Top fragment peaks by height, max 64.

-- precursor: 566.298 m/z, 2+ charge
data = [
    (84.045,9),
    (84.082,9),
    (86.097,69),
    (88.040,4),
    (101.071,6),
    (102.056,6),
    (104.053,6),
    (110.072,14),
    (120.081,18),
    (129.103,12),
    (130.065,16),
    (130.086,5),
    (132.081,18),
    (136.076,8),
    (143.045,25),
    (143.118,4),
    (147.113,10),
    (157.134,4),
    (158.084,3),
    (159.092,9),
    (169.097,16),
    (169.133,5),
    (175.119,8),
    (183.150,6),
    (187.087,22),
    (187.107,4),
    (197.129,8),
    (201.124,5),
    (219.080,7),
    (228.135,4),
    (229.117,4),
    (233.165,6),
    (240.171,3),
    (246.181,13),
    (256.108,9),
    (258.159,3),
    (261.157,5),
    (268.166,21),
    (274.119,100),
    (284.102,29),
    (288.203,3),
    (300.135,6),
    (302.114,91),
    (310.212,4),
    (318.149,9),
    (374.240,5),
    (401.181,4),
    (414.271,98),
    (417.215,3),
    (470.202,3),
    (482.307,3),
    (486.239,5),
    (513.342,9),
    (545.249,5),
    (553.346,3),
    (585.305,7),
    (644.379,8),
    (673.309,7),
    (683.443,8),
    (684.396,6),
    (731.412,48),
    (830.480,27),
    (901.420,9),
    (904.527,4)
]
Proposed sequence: DWVSMVPAVK
Confidence in the match: high
Other contenders: none in contention
Theoretical neutral mass: 1130.5794 Da
Backbone bonds with an ion: 7 of 9
From protein: TonB-dependent receptor (MXAN_4746, Q1D365)
Protein positions: 892-901
Assigned peaks:
84.082 → imm(K-17)
88.040 → a1
104.053 → imm(M)
129.103 → y1-18
130.086 → y1-17
147.113 → y1
159.092 → imm(W)
169.097 → int PA
169.133 → int VP-28
187.107 → int VS
197.129 → int VP
219.080 → int SM
246.181 → y2
268.166 → int VPA
274.119 → a2
284.102 → b2-18
300.135 → int VSM-18
302.114 → b2
318.149 → int VSM
401.181 → b3
414.271 → y4
417.215 → int VSMV
470.202 → b4-18
513.342 → y5
644.379 → y6
731.412 → y7
830.480 → y8

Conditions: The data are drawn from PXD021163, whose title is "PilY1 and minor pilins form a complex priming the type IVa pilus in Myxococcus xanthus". Taxonomy: Myxococcus xanthus DK 1622. Digestion of the proteins employed trypsin. Instrument for these spectra: Q Exactive.